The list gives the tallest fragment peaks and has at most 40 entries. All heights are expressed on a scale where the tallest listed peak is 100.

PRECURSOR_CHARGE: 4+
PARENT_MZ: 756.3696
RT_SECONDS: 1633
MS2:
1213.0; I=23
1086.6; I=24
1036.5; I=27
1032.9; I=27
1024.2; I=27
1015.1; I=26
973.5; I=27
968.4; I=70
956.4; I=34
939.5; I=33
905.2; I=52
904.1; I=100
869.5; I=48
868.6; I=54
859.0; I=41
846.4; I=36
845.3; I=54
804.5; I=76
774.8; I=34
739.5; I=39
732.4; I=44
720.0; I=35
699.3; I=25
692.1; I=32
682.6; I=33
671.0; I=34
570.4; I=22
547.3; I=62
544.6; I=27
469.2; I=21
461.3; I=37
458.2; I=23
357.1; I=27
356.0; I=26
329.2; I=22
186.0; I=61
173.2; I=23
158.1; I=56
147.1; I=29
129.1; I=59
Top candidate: NASTINSGSQQQAQSM(+15.99)SSIIKPGDDWKK - good, 90%
Modifications: oxidation on M16 | Calculated monoisotopic mass: 3021.4462 Da | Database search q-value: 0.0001 | From protein: ATP-dependent RNA helicase ddx6 (ddx6, P54824) | Residues: 46-73 | Taxon: Xenopus laevis | Stretches of unproven order: N1-A2, S3-Q11, S15-I19, P22-D25, W26-K27
Explained peaks:
147.1	y1
461.3	y3
845.3	y7
973.5	y8
1086.6	y9
804.5	y14++
868.6	y15++
904.1	y16++
968.4	y17++
186.0	b2
129.1	y1-H2O
356.0	b4-H2O
357.1	b4-NH3
469.2	b5-H2O
699.3	b14-H2O++
158.1	a2
846.4	y7 13C

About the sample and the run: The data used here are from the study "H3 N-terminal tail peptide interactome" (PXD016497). The analysed material came from Xenopus laevis. Conditions of this sample: material: egg extract; extract: biotinylated H3.3 N-terminal tail peptide pull-down, streptavidin beads. Protein cleavage by trypsin. The spectra come from Orbitrap Fusion, and fragmentation was by HCD. Low-resolution MS/MS; allow 0.5 m/z on fragment masses.